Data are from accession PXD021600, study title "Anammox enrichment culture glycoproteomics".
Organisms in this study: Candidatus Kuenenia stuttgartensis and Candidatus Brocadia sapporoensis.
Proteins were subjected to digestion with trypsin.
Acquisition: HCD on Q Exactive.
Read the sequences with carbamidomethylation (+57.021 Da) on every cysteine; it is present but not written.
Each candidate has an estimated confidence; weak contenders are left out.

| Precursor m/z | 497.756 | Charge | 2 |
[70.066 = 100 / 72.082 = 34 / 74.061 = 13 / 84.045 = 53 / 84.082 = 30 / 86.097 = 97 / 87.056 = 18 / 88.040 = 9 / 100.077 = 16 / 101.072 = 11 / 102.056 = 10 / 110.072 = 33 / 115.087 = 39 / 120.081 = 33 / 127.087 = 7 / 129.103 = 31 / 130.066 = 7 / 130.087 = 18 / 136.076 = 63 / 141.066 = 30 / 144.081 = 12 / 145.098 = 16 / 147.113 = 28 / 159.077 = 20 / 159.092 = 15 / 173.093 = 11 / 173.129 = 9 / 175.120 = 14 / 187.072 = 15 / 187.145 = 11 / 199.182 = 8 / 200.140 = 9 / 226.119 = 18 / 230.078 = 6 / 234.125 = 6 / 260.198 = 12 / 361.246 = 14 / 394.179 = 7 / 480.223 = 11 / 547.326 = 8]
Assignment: ADNFWTLK, probability 0.99
PTMs: none; Calculated monoisotopic mass: 993.4920 Da; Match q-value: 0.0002
Fragment ions: imm. T = 74.061; imm. K-17 = 84.082; imm. L/I = 86.097; imm. N = 87.056; imm. D = 88.040; imm. F = 120.081; y1-18 = 129.103; y1-17 = 130.087; y1 = 147.113; a2 = 159.077; imm. W = 159.092; b2 = 187.072; y2 = 260.198; y3 = 361.246; y4 = 547.326